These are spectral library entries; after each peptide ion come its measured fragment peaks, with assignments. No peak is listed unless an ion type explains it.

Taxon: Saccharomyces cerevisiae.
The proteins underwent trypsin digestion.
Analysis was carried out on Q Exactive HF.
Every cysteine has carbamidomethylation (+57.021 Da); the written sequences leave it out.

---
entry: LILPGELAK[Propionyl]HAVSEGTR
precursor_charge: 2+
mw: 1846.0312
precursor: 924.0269
peakList:
- [110.072, 0.248, "Imm-H"]
- [155.081, 0.109, "int(PG)"]
- [175.119, 0.221, "y1"]
- [199.181, 0.811, "a2"]
- [227.176, 1.000, "b2"]
- [284.124, 0.303, "int(PGE)"]
- [333.187, 0.203, "y3"]
- [340.260, 0.053, "b3"]
- [397.207, 0.221, "int(LPGE)"]
- [462.230, 0.041, "y4"]
- [468.245, 0.065, "int(PGELA)"]
- [549.261, 0.255, "y5"]
- [648.331, 0.279, "y6"]
- [652.366, 0.083, "int(PGELAK[Propionyl])"]
- [705.870, 0.057, "y13(2+)"]
- [719.364, 0.529, "y7"]
- [754.399, 0.452, "y14(2+)"]
- [856.427, 0.802, "y8"]
- [1040.558, 0.274, "y9"]
- [1111.586, 0.401, "y10"]
- [1410.723, 0.130, "y13"]
- [1490.776, 0.143, "y14-NH3"]
- [1507.795, 0.634, "y14"]
- [1508.798, 0.888, "y14 13C"]
Probability: 90%